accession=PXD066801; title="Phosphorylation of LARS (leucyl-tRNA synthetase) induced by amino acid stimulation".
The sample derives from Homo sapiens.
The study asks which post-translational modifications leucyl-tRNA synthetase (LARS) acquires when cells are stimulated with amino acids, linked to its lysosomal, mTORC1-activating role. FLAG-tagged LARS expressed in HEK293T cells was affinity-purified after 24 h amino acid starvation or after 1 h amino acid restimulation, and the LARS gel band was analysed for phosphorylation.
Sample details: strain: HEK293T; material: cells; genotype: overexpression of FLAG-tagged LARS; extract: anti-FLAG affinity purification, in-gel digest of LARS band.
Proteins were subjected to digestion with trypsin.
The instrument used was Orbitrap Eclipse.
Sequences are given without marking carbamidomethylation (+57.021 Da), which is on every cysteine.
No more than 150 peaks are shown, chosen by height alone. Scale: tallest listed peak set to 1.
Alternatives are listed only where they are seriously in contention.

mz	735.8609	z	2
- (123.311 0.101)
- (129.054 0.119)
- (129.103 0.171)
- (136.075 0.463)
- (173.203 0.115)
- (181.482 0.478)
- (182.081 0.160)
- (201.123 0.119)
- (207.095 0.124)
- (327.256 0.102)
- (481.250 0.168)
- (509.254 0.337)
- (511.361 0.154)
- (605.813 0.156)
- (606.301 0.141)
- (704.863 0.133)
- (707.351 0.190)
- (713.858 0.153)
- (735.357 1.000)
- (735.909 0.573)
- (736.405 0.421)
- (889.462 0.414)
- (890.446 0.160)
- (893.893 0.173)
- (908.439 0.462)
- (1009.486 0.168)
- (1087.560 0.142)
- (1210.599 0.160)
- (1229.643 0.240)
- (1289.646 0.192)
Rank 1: KVIGIECSSISDY
How sure: moderate
Alternatives: none found
Measured neutral mass: 1469.707 Da
Ions assigned: {"136.075": "immonium Y", "182.081": "y1", "511.361": "b5", "1087.560": "b10", "1289.646": "b12"}